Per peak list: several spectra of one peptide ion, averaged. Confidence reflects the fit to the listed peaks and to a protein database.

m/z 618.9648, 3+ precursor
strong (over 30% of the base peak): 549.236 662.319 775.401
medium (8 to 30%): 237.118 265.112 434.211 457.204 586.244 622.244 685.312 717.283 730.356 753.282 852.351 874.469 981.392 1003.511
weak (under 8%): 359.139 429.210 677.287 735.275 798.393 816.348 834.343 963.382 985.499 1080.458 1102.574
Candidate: TYMPEMVEVLIDC(cam)VR, very high, 99%
Modifications: carbamidomethylation on C13
Molecular formula: C80H131N19O25S3
Monoisotopic mass: 1853.8726 Da
Peak labels: 237.118 -> a2, 265.112 -> b2, 434.211 -> y3, 457.204 -> PEMV internal, 549.236 -> y4, 586.244 -> PEMVE internal, 622.244 -> b5, 662.319 -> y5, 685.312 -> PEMVEV internal, 730.356 -> y12^2+, 735.275 -> b6-H2O, 753.282 -> b6, 775.401 -> y6, 834.343 -> b7-H2O, 852.351 -> b7, 874.469 -> y7, 963.382 -> b8-H2O, 981.392 -> b8, 985.499 -> y8-H2O, 1003.511 -> y8, 1080.458 -> b9, 1102.574 -> y9

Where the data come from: The biological source of the sample is Zea mays. Fragmentation method: CID.